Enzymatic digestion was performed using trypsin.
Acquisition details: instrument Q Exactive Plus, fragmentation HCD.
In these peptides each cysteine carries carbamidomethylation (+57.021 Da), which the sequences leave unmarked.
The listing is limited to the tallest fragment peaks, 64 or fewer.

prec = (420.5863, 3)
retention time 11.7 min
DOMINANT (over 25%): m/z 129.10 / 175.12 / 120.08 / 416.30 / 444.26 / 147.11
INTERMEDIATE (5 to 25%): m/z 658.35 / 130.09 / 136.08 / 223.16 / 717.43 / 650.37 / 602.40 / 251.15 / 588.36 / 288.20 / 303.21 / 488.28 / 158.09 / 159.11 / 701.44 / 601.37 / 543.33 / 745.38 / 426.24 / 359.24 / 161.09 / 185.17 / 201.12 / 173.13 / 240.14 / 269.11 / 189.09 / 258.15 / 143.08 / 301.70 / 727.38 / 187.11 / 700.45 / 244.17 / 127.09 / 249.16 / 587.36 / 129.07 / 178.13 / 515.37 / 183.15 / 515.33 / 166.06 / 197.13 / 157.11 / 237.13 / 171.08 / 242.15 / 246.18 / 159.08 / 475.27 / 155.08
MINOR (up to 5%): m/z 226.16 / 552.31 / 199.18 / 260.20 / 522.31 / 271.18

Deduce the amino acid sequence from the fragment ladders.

From precursor m/z 420.5863 and charge 3+, the neutral mass comes to 1258.737 Da.

y ladder, read from the C-terminal end, beginning with water plus a proton (19.018):
y1 175.12: +156.10 = R
y2 303.21: +128.09 = K
y3 416.30: +113.09 = L/I
y4 515.37: +99.07 = V
y5 602.40: +87.03 = S
y6 717.43: +115.03 = D
How far from the last y ion to MH+? 542.31 = a gap, left open

We read the b series from the N-terminus, starting from a proton (1.007):
b(n) 444.26: +443.25 = a gap, left open
b(n) 543.33: +99.07 = V
b(n) 658.35: +115.02 = D
b(n) 745.38: +87.03 = S

These steps get as far as <gap 443.25>VDSVLKR, leaving the gaps open. Each L may be isoleucine.

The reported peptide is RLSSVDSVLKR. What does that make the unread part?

- RLSS: calculated 443.249, observed 443.25
The peptide's calculated mass is 1258.736 Da.

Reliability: 99%
Marked peaks:
175.12 y1
303.21 y2
416.30 y3
515.37 y4
602.40 y5
301.70 y5^2
717.43 y6
444.26 b4
543.33 b5
658.35 b6
745.38 b7
157.11 y1-18
158.09 y1-17
127.09 b2-17^2
426.24 b4-18
727.38 b7-18
515.33 a5